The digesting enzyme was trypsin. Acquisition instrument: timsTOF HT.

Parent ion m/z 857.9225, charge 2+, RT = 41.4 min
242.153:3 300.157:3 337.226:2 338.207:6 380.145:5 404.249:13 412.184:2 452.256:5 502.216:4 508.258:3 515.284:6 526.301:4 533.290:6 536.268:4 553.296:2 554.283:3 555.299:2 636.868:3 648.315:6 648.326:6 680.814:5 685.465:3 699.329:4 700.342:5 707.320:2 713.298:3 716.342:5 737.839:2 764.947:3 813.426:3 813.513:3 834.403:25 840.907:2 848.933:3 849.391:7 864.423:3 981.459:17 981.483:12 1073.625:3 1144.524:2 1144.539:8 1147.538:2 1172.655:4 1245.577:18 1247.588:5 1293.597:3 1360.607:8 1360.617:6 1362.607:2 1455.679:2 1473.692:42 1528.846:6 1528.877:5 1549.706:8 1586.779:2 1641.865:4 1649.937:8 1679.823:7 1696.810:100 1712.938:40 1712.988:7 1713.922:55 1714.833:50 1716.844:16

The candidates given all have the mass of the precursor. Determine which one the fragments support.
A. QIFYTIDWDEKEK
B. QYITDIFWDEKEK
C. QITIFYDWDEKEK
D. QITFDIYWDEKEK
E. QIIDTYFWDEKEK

QIIDTYFWDEKEK, candidate E.

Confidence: near certain, 99%
Marked peaks:
404.249 → y3
533.290 → y4
648.315 → y5
834.403 → y6
981.459 → y7
1144.524 → y8
1245.577 → y9
1360.607 → y10
680.814 → y10^2
1473.692 → y11
1586.779 → y12
242.153 → b2
515.284 → y4-H2O
1455.679 → y11-H2O
337.226 → b3-H2O
338.207 → b3-NH3
452.256 → b4-H2O
553.296 → b5-H2O
554.283 → b5-NH3
864.423 → b7-NH3
1293.597 → b10-H2O
849.391 → precursor-NH3^2
1714.833 → precursor
380.145 → internal DTY
412.184 → internal TYF
502.216 → internal DEKE